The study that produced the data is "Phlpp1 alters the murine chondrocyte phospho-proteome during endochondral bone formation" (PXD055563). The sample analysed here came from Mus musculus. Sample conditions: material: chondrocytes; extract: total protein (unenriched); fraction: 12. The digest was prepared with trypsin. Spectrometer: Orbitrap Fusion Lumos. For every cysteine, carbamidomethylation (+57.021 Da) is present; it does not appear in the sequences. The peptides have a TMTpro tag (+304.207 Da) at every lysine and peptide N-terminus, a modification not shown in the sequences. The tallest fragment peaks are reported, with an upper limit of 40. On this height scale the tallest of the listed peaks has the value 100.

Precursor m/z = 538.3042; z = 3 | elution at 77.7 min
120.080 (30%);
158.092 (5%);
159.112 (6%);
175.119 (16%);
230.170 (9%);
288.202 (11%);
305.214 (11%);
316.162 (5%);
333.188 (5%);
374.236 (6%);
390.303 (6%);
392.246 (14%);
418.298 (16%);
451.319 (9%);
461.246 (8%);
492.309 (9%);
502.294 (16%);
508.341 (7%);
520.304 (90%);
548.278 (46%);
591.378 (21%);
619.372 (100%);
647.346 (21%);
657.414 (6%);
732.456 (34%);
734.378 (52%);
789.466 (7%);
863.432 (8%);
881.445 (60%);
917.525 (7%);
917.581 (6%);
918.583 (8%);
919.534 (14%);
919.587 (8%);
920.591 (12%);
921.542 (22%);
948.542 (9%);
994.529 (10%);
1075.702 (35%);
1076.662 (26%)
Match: SQVLFSVSQSAR
Assignment confidence: 0.99
Calculated monoisotopic mass: 1611.8905 Da
Share of listed intensity explained: 72%
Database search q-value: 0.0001
Precursor neutral mass: 1611.891 Da
Stretches of unproven order: S10-A11
Peaks accounted for: b3 = 619.372; b2 = 520.304; y8 = 881.445; y7 = 734.378; y5 = 548.278; b4 = 732.456; immonium F = 120.080; a3 = 591.378; y6 = 647.346; y1 = 175.119; b2-18 = 502.294; b1 = 392.246; cleaved tag = 305.214; y9 = 994.529; b6-18 = 948.542; a2 = 492.309; y8-18 = 863.432; y4 = 461.246; y1-17 = 158.092; y3 = 333.188; y3-17 = 316.162